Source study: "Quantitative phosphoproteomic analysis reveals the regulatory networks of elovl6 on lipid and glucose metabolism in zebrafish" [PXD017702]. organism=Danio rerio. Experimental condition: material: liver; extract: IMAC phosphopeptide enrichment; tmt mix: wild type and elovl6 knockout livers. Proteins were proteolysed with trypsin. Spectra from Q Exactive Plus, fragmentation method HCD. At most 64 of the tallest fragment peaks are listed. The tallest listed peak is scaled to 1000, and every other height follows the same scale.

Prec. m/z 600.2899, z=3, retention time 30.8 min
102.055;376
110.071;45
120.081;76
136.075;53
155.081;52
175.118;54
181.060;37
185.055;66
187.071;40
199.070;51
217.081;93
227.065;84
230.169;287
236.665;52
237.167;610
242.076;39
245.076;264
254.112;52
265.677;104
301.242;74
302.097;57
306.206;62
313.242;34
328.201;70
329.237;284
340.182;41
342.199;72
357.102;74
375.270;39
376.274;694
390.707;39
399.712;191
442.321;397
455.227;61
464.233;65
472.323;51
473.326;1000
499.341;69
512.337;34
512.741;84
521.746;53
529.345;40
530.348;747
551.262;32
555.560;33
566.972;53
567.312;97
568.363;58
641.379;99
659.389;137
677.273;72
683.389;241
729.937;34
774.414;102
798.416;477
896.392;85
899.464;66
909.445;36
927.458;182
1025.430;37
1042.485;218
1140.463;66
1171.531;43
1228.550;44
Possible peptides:
1) (+229.16)-VLGS(+79.97)DDEDEGPK(+229.16), near certain, 99%
Modified residues: a TMT 6/10/11-plex tag on the N-terminus, phosphorylation on S4 and a TMT 6/10/11-plex tag on K12 | Formula: C67[13C]8H122N15[15N]2O31P | Calculated mass: 1797.8439 Da | Mass error: +2.2 ppm | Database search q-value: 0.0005 | Neutral mass: 1797.848 Da | Order not fixed by the main ion series: S4-D6
What each peak is: 376.27 [y1]; 473.33 [y2]; 237.17 [y2(2+)]; 530.35 [y3]; 265.68 [y3(2+)]; 659.39 [y4]; 774.41 [y5]; 329.24 [b1]; 442.32 [b2]; 499.34 [b3]; 896.39 [b6]; 1025.43 [b7]; 1140.46 [b8]; 512.34 [y3-H2O]; 641.38 [y4-H2O]; 568.36 [b4-H3PO4]; 683.39 [b5-H3PO4]; 798.42 [b6-H3PO4]; 927.46 [b7-H3PO4]; 1042.49 [b8-H3PO4]; 1171.53 [b9-H3PO4]; 1228.55 [b10-H3PO4]; 301.24 [a1]; 155.08 [internal GP]; 187.07 [internal EG]; 217.08 [internal DE-CO]; 227.07 [internal DE-H2O]; 245.08 [internal DE]; 302.10 [internal DEG]; 102.06 [imm(E)]; 230.17 [intact tag]